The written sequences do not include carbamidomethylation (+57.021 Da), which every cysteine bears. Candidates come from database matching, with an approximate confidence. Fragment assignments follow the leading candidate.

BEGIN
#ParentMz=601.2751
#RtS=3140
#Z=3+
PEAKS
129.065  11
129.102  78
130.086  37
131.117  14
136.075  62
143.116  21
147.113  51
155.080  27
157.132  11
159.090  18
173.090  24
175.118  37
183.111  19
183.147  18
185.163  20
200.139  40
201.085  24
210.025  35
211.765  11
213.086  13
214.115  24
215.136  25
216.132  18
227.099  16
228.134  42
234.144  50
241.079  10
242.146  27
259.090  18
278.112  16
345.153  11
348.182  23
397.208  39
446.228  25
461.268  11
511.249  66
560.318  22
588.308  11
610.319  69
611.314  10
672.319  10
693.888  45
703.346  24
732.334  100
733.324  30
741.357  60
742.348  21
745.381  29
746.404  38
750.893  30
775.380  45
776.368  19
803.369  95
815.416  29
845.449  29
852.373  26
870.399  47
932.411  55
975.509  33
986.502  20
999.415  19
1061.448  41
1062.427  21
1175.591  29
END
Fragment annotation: 129.10 (y1-H2O), 130.09 (y1-NH3), 136.08 (imm Y), 147.11 (y1), 216.13 (y2-H2O), 234.14 (y2), 397.21 (y3), 511.25 (y4), 610.32 (y5), 732.33 (b6), 741.36 (y6), 775.38 (a7), 803.37 (b7), 870.40 (y7), 932.41 (b8), 1061.45 (b9)
Likeliest peptide: IRDTDMAEEMVNYSK [99%]
PTMs: none; Formula: C74H120N20O28S2; Precursor mass error: +0.7 ppm; Explained intensity: 46%; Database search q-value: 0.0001

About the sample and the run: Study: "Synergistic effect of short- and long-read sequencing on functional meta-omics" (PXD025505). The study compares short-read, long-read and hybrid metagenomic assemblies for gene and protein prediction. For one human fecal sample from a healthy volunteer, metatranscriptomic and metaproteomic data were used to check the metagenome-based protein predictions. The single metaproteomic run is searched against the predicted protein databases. The sample: organism: human gut metagenome; material: feces; clinical group: healthy; extract: protein fraction from sequential DNA/RNA/protein extraction, in-gel tryptic digest. Proteins were cut into peptides with trypsin. Tandem mass spectra were obtained on Q Exactive HF.